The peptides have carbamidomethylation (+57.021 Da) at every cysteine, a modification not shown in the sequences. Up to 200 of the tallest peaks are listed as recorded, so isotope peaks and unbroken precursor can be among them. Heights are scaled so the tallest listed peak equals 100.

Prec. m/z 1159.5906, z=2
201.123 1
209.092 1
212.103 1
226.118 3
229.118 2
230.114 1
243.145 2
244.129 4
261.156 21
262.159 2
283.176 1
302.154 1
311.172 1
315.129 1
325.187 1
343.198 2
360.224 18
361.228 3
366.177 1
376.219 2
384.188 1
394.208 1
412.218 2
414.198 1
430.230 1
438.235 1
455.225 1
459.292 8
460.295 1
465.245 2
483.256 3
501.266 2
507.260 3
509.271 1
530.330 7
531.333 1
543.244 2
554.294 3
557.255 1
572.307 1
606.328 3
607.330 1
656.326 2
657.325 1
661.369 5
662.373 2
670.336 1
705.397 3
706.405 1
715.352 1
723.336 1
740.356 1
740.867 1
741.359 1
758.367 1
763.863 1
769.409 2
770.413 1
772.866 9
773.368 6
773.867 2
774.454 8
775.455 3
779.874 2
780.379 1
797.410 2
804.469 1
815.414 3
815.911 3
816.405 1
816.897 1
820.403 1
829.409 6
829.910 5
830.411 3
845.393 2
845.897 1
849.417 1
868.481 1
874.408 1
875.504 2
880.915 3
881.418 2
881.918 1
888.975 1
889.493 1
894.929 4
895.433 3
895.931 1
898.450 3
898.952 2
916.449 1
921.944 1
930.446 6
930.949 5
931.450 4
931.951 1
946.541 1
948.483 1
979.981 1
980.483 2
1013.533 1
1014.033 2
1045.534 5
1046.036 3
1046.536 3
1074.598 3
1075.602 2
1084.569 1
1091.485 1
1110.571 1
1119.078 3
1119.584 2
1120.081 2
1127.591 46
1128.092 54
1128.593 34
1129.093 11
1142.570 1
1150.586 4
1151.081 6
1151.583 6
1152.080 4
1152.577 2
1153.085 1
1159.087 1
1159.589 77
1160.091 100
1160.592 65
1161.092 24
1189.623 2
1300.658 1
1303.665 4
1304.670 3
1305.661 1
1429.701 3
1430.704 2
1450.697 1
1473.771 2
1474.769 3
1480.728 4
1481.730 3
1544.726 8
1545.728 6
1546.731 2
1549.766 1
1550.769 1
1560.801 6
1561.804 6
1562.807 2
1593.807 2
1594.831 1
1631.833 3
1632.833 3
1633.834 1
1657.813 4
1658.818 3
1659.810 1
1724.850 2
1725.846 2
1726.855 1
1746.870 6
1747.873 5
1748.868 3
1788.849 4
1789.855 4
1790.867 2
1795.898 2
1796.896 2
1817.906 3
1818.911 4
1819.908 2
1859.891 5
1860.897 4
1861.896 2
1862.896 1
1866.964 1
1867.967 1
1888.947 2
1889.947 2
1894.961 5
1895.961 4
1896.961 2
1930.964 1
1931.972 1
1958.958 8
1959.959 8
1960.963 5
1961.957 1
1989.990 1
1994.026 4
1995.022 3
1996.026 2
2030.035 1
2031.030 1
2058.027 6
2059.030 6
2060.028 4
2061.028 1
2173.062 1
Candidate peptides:
1) VEGQELLVM[+15.9949]REEDIMAVVNK	confident, 99%
Precursor mass error: +0.4 ppm | Explained intensity: 81% | Bond coverage: 15 of 19 | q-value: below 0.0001 | Protein match: Co-chaperonin GroES (groES, Q0KDR8) | Residues the ladder does not order: V1-E2, G3-Q4, R10-E11, N19-K20
Marked peaks:
  261.156 y2
  360.224 y3
  459.292 y4
  530.330 y5
  661.369 y6
  774.454 y7
  1303.665 y11
  1450.697 y12
  1549.766 y13
  1045.534 y18(2+)
  229.118 b2
  414.198 b4
  543.244 b5
  656.326 b6
  769.409 b7
  868.481 b8
  1300.658 b11
  1429.701 b12
  715.352 b12(2+)
  1544.726 b13
  772.866 b13(2+)
  1657.813 b14
  829.409 b14(2+)
  1788.849 b15
  894.929 b15(2+)
  1859.891 b16
  930.446 b16(2+)
  1958.958 b17
  979.981 b17(2+)
  2058.027 b18
  243.145 y2-H2O
  244.129 y2-NH3
  343.198 y3-NH3
  1013.533 y18-CH4SO(2+)
  1480.728 b13-CH4SO
  763.863 b13-H2O(2+)
  1593.807 b14-CH4SO
  820.403 b14-H2O(2+)
  1724.850 b15-CH4SO
  1795.898 b16-CH4SO
  1894.961 b17-CH4SO
  1994.026 b18-CH4SO
  201.123 a2
  1930.964 a17
  2030.035 a18
  1127.591 p-CH4SO(2+)
  1150.586 p-H2O(2+)
  1151.081 p-NH3(2+)
  1159.589 p(2+)
  302.154 int. MAV
  315.129 int. EGQ
  262.159 y2 M+1
  361.228 y3 M+1
  460.295 y4 M+1
  531.333 y5 M+1
  657.325 b6 M+1
  662.373 y6 M+1
  770.413 b7 M+1
  773.368 b13(2+) M+1
  773.867 b13(2+) M+2
  775.455 y7 M+1
  829.910 b14(2+) M+1
  830.411 b14(2+) M+2
  895.433 b15(2+) M+1
  895.931 b15(2+) M+2
  930.949 b16(2+) M+1
  931.450 b16(2+) M+2
  931.951 b16(2+) M+3
  980.483 b17(2+) M+1
  1014.033 y18-CH4SO(2+) M+1
  1046.036 y18(2+) M+1
  1046.536 y18(2+) M+2
  1128.092 p-CH4SO(2+) M+1
  1128.593 p-CH4SO(2+) M+2
  1129.093 p-CH4SO(2+) M+3
  1151.583 p-NH3(2+) M+1
  1152.080 p-NH3(2+) M+2
  1152.577 p-NH3(2+) M+3
  1160.091 p(2+) M+1
  1160.592 p(2+) M+2
  1161.092 p(2+) M+3
  1304.670 y11 M+1
  1430.704 b12 M+1
  1481.730 b13-CH4SO M+1
  1545.728 b13 M+1
  1546.731 b13 M+2
  1550.769 y13 M+1
  1658.818 b14 M+1
  1659.810 b14 M+2
  1725.846 b15-CH4SO M+1
  1726.855 b15-CH4SO M+2
  1789.855 b15 M+1
  1790.867 b15 M+2
  1796.896 b16-CH4SO M+1
  1860.897 b16 M+1
  1861.896 b16 M+2
  1862.896 b16 M+3
  1895.961 b17-CH4SO M+1
  1896.961 b17-CH4SO M+2
  1931.972 a17 M+1
  1959.959 b17 M+1
  1960.963 b17 M+2
  1961.957 b17 M+3
  1995.022 b18-CH4SO M+1
  1996.026 b18-CH4SO M+2
  2031.030 a18 M+1
  2059.030 b18 M+1
  2060.028 b18 M+2
  2061.028 b18 M+3

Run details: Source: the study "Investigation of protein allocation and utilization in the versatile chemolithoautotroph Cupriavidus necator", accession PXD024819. Source species: Cupriavidus necator H16. Recorded for this sample: strain: H16 (DSM 428); genome: GCA_000009285.2; material: whole cells; setting: chemostat steady state; medium: minimal medium, ammonium limitation (fructose carbon source); dilution rate: 0.20 per hour. The proteins had been digested by trypsin. MS/MS on Q Exactive HF, fragmentation by HCD.